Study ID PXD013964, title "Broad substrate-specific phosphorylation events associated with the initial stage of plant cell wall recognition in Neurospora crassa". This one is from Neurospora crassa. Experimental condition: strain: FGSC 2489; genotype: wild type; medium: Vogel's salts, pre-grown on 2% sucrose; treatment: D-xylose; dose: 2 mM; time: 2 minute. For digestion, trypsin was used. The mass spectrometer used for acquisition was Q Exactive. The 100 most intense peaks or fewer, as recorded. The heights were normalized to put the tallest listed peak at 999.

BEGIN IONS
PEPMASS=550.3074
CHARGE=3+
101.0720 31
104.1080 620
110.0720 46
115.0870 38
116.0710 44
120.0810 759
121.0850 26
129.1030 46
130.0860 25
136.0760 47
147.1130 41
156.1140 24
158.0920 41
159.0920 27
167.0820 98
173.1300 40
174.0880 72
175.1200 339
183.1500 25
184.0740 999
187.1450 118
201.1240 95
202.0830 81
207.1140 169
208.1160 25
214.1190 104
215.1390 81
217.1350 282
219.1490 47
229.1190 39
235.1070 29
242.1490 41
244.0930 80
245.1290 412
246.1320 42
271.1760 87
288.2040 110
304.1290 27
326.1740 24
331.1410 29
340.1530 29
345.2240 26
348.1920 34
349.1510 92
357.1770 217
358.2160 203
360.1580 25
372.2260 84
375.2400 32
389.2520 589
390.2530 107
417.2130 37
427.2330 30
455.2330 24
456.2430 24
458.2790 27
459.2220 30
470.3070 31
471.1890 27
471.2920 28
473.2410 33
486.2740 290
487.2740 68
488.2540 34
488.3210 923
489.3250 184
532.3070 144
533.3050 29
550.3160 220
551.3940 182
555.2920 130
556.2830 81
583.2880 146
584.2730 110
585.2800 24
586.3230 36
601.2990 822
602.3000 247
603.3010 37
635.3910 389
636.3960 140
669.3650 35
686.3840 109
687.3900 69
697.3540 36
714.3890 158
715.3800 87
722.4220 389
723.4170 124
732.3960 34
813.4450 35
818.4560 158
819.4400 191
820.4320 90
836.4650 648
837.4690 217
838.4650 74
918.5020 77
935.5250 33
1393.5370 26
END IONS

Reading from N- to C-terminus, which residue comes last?
R, arginine.

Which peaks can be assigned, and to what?
175.1200 y1, 288.2040 y2, 389.2520 y3, 488.3210 y4, 635.3910 y5, 722.4220 y6, 836.4650 y7, 935.5250 y8, 245.1290 b2, 358.2160 b3, 486.2740 b4, 601.2990 b5, 714.3890 b6, 813.4450 b7, 158.0920 y1-NH3, 271.1760 y2-NH3, 372.2260 y3-NH3, 470.3070 y4-H2O, 471.2920 y4-NH3, 818.4560 y7-H2O, 819.4400 y7-NH3, 918.5020 y8-NH3, 583.2880 b5-H2O, 584.2730 b5-NH3, 697.3540 b6-NH3, 217.1350 a2, 458.2790 a4, 173.1300 internal VT-CO, 174.0880 internal NS-CO, 184.0740 internal NS-H2O, 187.1450 internal TI-CO, 201.1240 internal VT, 202.0830 internal NS, 207.1140 internal SF-CO, 214.1190 internal VN, 215.1390 internal TI, 229.1190 internal DL, 235.1070 internal SF, 242.1490 internal LQ, 244.0930 internal QD, 331.1410 internal NSF-H2O, 348.1920 internal FVT, 349.1510 internal NSF, 357.1770 internal LQD, 101.0720 Imm-Q, 120.0810 Imm-F, 121.0850 Imm-F 13C, 208.1160 internal SF-CO 13C, 246.1320 b2 13C, 390.2530 y3 13C, 487.2740 b4 13C, 489.3250 y4 13C, 585.2800 b5-NH3 13C, 602.3000 b5 13C, 603.3010 b5 13C2, 636.3960 y5 13C, 837.4690 y7 13C, 838.4650 y7 13C2

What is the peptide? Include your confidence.
PFLQDLVNSFVTIR
Probability correct: 0.99

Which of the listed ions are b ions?
b2, b3, b4, b5, b6 and b7.